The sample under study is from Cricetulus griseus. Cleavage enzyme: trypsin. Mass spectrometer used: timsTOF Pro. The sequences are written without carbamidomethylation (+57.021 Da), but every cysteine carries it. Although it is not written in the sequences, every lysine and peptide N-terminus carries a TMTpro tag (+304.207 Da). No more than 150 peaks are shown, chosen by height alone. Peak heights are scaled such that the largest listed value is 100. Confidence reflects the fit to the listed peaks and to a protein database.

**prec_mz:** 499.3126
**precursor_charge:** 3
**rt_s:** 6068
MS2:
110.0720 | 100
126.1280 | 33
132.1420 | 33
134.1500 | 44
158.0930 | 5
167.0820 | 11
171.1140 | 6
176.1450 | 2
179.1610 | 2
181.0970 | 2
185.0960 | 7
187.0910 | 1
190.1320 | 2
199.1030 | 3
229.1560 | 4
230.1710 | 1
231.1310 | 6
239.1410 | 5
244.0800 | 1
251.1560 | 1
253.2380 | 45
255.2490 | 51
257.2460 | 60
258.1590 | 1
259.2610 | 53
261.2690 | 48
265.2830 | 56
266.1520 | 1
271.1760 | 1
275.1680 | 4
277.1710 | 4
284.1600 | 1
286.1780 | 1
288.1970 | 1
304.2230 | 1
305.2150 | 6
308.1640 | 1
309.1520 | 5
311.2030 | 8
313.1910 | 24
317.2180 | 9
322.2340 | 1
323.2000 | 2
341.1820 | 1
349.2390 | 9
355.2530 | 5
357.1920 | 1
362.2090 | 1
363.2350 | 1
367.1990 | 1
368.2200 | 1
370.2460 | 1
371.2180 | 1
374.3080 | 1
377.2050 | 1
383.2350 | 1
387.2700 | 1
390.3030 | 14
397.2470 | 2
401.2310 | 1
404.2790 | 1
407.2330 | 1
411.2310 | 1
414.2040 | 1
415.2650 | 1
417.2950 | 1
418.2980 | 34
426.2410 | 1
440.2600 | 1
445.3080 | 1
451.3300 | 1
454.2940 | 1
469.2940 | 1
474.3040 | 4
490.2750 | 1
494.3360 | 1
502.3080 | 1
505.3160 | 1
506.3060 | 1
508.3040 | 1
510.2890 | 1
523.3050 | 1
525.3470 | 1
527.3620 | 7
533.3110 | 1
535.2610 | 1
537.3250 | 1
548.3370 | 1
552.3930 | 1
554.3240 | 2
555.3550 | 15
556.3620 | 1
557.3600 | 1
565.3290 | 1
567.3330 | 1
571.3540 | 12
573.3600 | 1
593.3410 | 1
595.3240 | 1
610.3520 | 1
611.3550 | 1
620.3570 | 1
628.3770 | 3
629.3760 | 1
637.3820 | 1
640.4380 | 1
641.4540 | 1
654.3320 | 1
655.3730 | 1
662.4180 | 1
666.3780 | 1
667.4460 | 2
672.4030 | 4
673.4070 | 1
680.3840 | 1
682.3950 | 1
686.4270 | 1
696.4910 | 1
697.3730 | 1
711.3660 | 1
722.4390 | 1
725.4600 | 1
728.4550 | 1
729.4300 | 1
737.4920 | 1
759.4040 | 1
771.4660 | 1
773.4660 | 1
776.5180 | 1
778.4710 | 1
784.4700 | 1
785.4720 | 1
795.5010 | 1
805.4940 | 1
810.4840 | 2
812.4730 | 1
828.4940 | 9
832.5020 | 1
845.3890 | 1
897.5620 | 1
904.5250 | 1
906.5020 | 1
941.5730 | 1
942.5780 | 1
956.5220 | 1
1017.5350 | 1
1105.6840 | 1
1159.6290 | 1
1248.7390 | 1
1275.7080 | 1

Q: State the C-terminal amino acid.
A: It is arginine (R).

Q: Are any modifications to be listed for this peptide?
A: The answer is no.

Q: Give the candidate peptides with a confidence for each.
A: LHLGVTPSVLR [firm]

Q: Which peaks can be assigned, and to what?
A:
  288.1970 y2
  387.2700 y3
  474.3040 y4
  571.3540 y5
  286.1780 y5^2
  672.4030 y6
  771.4660 y7
  828.4940 y8
  941.5730 y9
  418.2980 b1
  555.3550 b2
  725.4600 b4
  363.2350 b4^2
  158.0930 y1-NH3
  271.1760 y2-NH3
  370.2460 y3-NH3
  554.3240 y5-NH3
  277.1710 y5-H2O^2
  655.3730 y6-NH3
  810.4840 y8-H2O
  454.2940 b6-H2O^2
  390.3030 a1
  527.3620 a2
  640.4380 a3
  266.1520 int PSV-H2O
  284.1600 int PSV
  397.2470 int PSVL
  110.0720 immonium H
  305.2150 whole tag
  126.1280 reporter ion
  132.1420 reporter ion
  134.1500 reporter ion
  556.3620 b2 iso1
  557.3600 b2 iso2
  673.4070 y6 iso1
  942.5780 y9 iso1

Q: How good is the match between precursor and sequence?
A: The theoretical value, m/z 499.3142, yields a relative error of -3.1 ppm.